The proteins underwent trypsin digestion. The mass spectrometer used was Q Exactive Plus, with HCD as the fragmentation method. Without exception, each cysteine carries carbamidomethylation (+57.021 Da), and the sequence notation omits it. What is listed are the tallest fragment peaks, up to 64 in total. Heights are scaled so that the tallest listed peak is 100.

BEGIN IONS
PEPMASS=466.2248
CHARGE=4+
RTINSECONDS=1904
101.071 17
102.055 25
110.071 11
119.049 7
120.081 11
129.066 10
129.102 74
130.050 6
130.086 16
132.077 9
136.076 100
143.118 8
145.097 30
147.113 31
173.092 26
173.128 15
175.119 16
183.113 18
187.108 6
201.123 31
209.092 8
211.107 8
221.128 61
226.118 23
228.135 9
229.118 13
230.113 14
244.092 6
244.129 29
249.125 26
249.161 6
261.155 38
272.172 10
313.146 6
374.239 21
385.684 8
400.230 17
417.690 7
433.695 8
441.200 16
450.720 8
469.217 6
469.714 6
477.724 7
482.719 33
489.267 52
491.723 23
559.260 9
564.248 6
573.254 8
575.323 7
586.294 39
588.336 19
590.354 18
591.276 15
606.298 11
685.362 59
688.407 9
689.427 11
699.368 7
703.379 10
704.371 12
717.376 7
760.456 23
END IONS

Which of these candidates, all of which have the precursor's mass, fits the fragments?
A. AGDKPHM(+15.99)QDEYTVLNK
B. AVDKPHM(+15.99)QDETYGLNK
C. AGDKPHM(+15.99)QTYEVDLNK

Best fit: C
The b and y ion matches total 7 for A, 3 for B and 12 for C.

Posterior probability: 99%
Assignments:
101.071 → a2
102.055 → imm E
110.071 → imm H
129.066 → b2
129.102 → y1-H2O
130.086 → y1-NH3
136.076 → imm Y
147.113 → y1
201.123 → int EV-CO
211.107 → int EV-H2O
226.118 → b5-H2O²⁺
228.135 → int LN
229.118 → int EV
230.113 → int QT
244.092 → b3
244.129 → y2-NH3
261.155 → y2
374.239 → y3
441.200 → b8²⁺
482.719 → b9-H2O²⁺
489.267 → y4
491.723 → b9²⁺
564.248 → b10-H2O²⁺
573.254 → b10²⁺
588.336 → y5
606.298 → b6
699.368 → y6-H2O
717.376 → y6